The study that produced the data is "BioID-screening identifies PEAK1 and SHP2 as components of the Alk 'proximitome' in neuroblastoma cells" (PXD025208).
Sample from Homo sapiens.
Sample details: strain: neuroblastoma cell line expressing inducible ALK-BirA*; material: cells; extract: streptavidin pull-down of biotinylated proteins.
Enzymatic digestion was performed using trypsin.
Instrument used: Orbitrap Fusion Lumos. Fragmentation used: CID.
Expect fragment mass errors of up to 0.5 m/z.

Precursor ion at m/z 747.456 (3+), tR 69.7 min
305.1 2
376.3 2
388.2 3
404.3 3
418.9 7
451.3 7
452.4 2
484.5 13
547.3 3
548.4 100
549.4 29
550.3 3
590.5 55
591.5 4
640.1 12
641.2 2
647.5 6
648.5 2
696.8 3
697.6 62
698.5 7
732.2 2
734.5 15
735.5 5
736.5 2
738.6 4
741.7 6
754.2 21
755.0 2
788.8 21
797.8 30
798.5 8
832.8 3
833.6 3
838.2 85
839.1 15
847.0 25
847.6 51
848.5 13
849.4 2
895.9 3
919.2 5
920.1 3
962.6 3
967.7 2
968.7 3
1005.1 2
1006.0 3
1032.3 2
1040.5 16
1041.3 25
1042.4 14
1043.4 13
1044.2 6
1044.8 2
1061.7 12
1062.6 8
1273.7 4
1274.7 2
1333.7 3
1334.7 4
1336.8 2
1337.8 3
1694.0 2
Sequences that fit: {"[+304.2071]-VK[+304.2071]MPDVDISVPK[+304.2071]": "almost certain, 99%"}
PTMs: a TMTpro tag on the N-terminus, a TMTpro tag on K2 and a TMTpro tag on K12
Formula: C83[13C]21H177N17[15N]6O27S
Calculated mass: 2239.3432 Da
Backbone bonds with an ion: 10 of 11
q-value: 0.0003
Protein match: Neuroblast differentiation-associated protein AHNAK (AHNAK, Q09666)
Location: 5143-5154
Measured neutral mass: 2239.346 Da
Fragment annotation: y2 (548.4), b10-18^2+ (838.2), b7^2+ (697.6), b5^2+ (590.5), y5 (847.6), b9^2+ (797.8), y2 13C (549.4), b10^2+ (847.0), b8^2+ (754.2), b9-18^2+ or b9-17^2+ (788.8), y4 (734.5), y5 13C (848.5), b3^2+ (484.5), y7 (1061.7), b6^2+ (640.1), y7 13C (1062.6), y1 (451.3), b2^2+ (418.9), y3 (647.5), precursor-18^3+ (741.7), y11^2+ (919.2), y4 13C (735.5), y9 (1273.7), b1 (404.3), y6 (962.6), y3 13C (648.5), y1 13C (452.4), b3 (967.7), y9 13C (1274.7)